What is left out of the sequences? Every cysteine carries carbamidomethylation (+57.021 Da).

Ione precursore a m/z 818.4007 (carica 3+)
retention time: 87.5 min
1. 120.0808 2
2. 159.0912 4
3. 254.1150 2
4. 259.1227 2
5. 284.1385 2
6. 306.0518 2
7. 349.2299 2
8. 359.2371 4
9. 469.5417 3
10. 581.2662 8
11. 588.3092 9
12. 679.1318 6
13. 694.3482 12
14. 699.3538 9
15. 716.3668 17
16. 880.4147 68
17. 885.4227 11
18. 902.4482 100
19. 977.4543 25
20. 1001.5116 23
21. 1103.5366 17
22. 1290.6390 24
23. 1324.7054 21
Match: [Formyl]-NLSTHLADPWSTTVWQNDLAR
Chance of being right: 0.85
Mods: formylation on the N-terminus
Calculated monoisotopic mass: 2452.1771 Da
Error: +1.3 ppm
Matched intensity: 82%
Bonds covered: 10 of 20
Protein match: Chlorophyll a-b binding protein, chloroplastic (LhcI-1, Q75VZ0)
Residues: 243-263
Taxon: Chlamydomonas reinhardtii
Ion assignments:
y(7) 902.4482
b(8) 880.4147
b(9) 977.4543
y(11) 1290.6390
y(8) 1001.5116
y(6) 716.3668
b(6) 694.3482
y(7)-NH3 885.4227
y(5) 588.3092
b(5) 581.2662
y(3) 359.2371
immonium W 159.0912
PW internal 284.1385

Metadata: Taxonomy: Chlamydomonas reinhardtii. The study examines how UV-B exposure changes the proteome of the green alga Chlamydomonas reinhardtii, with attention to photoprotection and light-harvesting complex proteins. Cells were exposed to UV-B or kept under a UV-B-blocking filter, both under dim white light, for 16 h, in three biological replicates each. Sample details: material: cells, membrane-enriched pellet; treatment: UV-B; time: 16 h; medium: High Salt Medium. Proteins were proteolysed with trypsin. The instrument used was Q Exactive HF.